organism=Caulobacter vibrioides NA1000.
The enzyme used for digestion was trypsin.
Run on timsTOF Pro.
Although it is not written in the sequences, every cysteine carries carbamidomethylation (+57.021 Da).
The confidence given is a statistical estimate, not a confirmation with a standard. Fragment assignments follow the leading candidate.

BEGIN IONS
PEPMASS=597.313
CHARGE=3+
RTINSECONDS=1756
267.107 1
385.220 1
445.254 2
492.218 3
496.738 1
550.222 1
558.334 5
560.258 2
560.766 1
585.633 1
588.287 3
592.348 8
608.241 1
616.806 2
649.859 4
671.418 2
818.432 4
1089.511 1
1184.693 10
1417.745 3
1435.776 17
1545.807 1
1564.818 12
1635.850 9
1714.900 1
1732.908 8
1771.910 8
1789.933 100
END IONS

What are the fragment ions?
385.220 → internal DLR
445.254 → y4
492.218 → b5
550.222 → internal PAEHD
558.334 → y5
560.258 → b10++
592.348 → y10++
616.806 → b11++
649.859 → y11++
671.418 → y6
818.432 → y14++
1435.776 → y12
1564.818 → y13
1635.850 → y14
1714.900 → y15-H2O
1732.908 → y15
1789.933 → precursor

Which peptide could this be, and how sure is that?
GPAEHDLRDQIIQAAR [0.99]

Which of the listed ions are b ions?
b5, b10 and b11.

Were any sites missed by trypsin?
After R8; 1 in total.